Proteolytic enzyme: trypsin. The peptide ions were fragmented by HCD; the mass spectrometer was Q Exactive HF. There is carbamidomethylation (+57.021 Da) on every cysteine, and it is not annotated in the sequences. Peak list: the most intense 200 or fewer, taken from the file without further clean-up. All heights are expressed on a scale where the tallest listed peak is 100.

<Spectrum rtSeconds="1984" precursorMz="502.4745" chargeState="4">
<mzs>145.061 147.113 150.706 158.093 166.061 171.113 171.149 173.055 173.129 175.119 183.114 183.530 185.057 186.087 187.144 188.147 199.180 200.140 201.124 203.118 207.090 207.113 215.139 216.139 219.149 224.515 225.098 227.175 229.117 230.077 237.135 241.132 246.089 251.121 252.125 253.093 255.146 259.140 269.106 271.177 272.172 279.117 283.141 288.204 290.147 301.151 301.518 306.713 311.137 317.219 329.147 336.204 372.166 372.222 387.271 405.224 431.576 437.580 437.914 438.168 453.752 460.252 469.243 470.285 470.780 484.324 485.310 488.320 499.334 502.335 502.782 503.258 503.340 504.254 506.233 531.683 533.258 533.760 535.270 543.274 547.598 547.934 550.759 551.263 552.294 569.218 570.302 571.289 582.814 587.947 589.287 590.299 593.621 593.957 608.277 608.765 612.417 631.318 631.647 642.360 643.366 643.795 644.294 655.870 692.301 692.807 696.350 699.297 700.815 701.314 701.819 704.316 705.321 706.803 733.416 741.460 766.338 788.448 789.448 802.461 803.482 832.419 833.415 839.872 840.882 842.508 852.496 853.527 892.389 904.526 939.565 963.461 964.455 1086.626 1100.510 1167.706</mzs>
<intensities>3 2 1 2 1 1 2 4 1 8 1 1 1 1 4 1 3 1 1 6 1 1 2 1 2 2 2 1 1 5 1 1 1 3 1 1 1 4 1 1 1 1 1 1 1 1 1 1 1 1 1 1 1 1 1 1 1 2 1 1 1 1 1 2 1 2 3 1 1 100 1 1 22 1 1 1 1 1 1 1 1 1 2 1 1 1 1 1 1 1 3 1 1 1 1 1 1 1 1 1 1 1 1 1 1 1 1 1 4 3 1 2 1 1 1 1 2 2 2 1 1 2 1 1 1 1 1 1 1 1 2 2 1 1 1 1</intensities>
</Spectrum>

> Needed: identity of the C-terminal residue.
Arginine, symbol R.

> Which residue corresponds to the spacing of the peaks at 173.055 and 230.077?
That is a gap of 57.022, so it matches glycine (G) (residue mass 57.021).

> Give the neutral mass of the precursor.
Using (m/z − 1.00728) × 4, the mass is 2005.869 Da.

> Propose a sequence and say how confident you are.
DGGVFMNADHMKDQ[Deamidated]STPR
Reliability: 98%

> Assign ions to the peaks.
145.06: a_2; 158.09: y_1-NH3; 173.06: b_2; 175.12: y_1; 230.08: b_3; 255.15: y_2-NH3; 272.17: y_2; 301.15: a_4; 311.14: b_4-H2O; 329.15: b_4; 460.25: y_4; 550.76: y_9^2; 551.26: y_9^2 iso1; 571.29: y_5-H2O; 589.29: y_5; 608.28: y_10^2; 643.80: y_11^2; 644.29: y_11^2 iso1; 692.30: y_12-NH3^2; 692.81: y_12-NH3^2 iso1; 700.82: y_12^2; 701.31: y_12^2 iso1; 701.82: y_12^2 iso2; 704.32: y_6; 705.32: y_6 iso1; 766.34: y_13^2; 832.42: y_7; 833.42: y_7 iso1; 839.87: y_14^2; 963.46: y_8; 1100.51: y_9

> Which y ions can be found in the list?
y1, y2, y4, y5, y6, y7, y8, y9, y10, y11, y12, y13 and y14.

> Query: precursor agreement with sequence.
Calculated m/z 502.4728 implies an error of +3.3 ppm.

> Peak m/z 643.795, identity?
The ion y_11^2 gives the peak at m/z 643.795; it corresponds to the last 11 residues (ADHMKDQSTPR), charge 2+.